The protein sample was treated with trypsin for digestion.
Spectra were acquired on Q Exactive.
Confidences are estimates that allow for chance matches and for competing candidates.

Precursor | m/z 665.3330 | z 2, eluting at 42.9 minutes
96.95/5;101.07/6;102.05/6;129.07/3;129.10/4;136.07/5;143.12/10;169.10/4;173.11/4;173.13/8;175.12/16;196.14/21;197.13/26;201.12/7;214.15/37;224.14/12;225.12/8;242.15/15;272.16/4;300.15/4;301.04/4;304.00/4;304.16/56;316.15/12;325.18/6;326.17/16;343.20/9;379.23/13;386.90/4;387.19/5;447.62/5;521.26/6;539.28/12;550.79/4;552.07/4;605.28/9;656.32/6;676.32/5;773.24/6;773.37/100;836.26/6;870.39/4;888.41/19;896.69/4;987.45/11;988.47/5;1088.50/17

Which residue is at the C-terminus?
R, arginine.

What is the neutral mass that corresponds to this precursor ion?
From (m/z − 1.00728) × 2 we get 1328.651 Da.

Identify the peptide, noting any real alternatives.
QLTVDPASVDER
Conf.: 99%

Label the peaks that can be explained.
a(1) (101.07), imm E (102.05), PA internal (169.10), TV-28 internal (173.13), y(1) (175.12), TV internal (201.12), a(2) (214.15), b(2)-18 (224.14), b(2)-17 (225.12), b(2) (242.15), y(2) (304.16), TVD internal (316.15), b(3)-18 (325.18), b(3)-17 (326.17), b(3) (343.20), y(7)^2+ (387.19), b(5)-18 (539.28), y(5) (605.28), precursor-18^2+ (656.32), y(6) (676.32), y(7) (773.37), y(8)-18 (870.39), y(8) (888.41)

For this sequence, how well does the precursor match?
From the calculated m/z, 665.3359, an error of -4.3 ppm follows.